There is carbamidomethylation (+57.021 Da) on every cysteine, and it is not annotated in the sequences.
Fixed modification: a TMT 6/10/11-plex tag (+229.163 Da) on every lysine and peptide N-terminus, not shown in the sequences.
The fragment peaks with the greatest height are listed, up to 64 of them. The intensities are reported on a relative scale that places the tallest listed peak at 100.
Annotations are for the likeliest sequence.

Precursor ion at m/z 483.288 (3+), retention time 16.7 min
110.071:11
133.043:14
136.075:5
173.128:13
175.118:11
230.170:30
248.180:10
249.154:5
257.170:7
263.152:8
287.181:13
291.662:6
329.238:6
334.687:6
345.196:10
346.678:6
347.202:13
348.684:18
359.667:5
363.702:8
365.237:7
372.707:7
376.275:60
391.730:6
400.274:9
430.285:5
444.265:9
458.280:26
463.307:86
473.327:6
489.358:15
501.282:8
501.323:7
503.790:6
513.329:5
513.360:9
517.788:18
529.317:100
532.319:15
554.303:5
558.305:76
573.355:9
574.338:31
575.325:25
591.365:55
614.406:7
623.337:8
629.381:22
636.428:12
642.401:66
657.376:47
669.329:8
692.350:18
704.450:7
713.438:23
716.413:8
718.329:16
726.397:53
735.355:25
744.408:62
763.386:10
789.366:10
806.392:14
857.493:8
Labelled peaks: whole tag 230.170, y3-18^2+ 287.181, b1 329.238, y1 376.275, b2 444.265, y2 463.307, b3 501.282, b4 558.305, y3-18 573.355, y3-17 574.338, y3 591.365, a5 629.381, b5 657.376, y4 704.450, a6 716.413, b6-18 726.397, b6 744.408, b7 857.493
Candidates:
#1 VDGGVSLQSK (99%)
Mods: only the fixed ones | Chemical formula: C57[13C]8H112N14[15N]2O20 | Calculated mass: 1446.8448 Da | Bonds covered: 9 of 9 | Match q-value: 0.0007 | Species: Chaetomium thermophilum | Observed mass: 1446.842 Da | Stretches of unproven order: none

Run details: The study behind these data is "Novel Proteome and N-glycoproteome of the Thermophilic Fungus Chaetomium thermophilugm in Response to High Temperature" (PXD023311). Origin (species): Thermochaetoides thermophila. Experimental condition: strain: CGMCC 3.17990; material: mycelium; medium: CCM medium; time: 3 days growth; temperature: 30, 50 and 55 °C mixed in one TMT set; fraction: 5. Proteolysis: trypsin. These are HCD spectra acquired on Q Exactive Plus.